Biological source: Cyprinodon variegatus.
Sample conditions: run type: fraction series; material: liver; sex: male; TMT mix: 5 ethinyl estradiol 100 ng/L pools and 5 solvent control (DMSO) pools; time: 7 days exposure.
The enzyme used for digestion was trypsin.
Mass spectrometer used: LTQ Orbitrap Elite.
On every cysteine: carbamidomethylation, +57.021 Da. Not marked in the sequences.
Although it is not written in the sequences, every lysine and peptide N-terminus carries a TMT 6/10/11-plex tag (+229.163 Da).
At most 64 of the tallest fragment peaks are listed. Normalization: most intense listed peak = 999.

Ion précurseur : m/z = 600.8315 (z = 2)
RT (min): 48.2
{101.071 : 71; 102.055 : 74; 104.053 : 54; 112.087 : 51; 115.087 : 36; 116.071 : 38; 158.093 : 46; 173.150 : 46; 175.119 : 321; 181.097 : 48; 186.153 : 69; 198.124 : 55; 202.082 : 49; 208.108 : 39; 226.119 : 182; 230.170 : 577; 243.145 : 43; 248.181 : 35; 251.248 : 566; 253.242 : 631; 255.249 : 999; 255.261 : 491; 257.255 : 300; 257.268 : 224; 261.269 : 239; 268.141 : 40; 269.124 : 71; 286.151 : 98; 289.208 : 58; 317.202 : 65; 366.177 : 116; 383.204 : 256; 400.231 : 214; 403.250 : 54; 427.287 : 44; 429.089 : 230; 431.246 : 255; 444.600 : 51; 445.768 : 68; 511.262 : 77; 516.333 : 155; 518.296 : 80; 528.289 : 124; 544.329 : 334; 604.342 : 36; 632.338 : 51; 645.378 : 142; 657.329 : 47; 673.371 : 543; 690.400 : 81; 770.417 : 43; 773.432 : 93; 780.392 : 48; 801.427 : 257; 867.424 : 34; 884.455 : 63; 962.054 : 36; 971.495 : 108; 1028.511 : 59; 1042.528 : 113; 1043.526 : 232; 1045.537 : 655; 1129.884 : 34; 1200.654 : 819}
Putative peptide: SNLEQPQR
Certainty: 0.99
Could also be: none close
Formula: C47[13C]4H86N15[15N]O17; Theoretical neutral mass: 1199.6461 Da; Backbone bonds with an ion: 6 of 7; Species: Cyprinodon variegatus; Measured neutral mass: 1199.648 Da
Peak annotations:
  1200.654 p
  230.170 tag ion
  673.371 b4
  544.329 b3
  175.119 y1
  801.427 b5
  383.204 y3-NH3
  431.246 b2
  400.231 y3
  516.333 a3
  645.378 a4
  528.289 y4
  286.151 y2-NH3
  773.432 a5
  511.262 y4-NH3
  102.055 imm. E
  101.071 imm. Q
  317.202 b1
  884.455 y7
  289.208 a1
  403.250 a2
  112.087 imm. R-NH3
  657.329 y5
  158.093 y1-NH3
  770.417 y6
  867.424 y7-NH3